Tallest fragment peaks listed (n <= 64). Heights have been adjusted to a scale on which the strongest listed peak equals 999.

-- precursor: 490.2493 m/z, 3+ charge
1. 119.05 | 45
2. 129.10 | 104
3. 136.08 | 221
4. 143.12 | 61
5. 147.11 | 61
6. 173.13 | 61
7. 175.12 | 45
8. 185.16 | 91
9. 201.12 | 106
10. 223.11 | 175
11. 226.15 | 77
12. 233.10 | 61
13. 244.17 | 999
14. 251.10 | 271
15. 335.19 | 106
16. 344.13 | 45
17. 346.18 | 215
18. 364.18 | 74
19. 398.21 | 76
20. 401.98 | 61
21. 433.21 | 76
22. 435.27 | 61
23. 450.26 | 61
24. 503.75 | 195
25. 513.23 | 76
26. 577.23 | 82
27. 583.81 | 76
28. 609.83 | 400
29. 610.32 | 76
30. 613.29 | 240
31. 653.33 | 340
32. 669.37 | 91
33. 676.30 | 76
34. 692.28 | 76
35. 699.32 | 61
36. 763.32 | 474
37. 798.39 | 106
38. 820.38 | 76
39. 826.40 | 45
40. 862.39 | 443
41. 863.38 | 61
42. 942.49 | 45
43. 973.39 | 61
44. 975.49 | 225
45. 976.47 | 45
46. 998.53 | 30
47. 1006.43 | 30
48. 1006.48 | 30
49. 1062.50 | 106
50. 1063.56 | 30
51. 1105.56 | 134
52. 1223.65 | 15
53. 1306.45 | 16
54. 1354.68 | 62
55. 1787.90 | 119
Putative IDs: {"YSLVSVKEM(ox)GDPK": "high, 99%"}
Chemical formula: C64H105N15O22S
Precursor mass error: -1.3 ppm
Explained intensity: 53%
Residues whose order the peaks leave open: S5-V6, E8-D11
Matched peaks:
y1: 147.11
y2: 244.17
y6: 692.28
y7: 820.38
y9: 1006.48
y9^2: 503.75
y10: 1105.56
y11^2: 609.83
y12^2: 653.33
b2: 251.10
b11^2: 613.29
y1-18: 129.10
y2-18: 226.15
y4-18: 398.21
y9-64: 942.49
b3-18: 346.18
a2: 223.11
imm(Y): 136.08

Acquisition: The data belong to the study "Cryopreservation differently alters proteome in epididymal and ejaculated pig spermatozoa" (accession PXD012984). The sample was obtained from Sus scrofa domesticus. Recorded for this sample: material: spermatozoa. Protease used: trypsin. Run on TripleTOF 5600.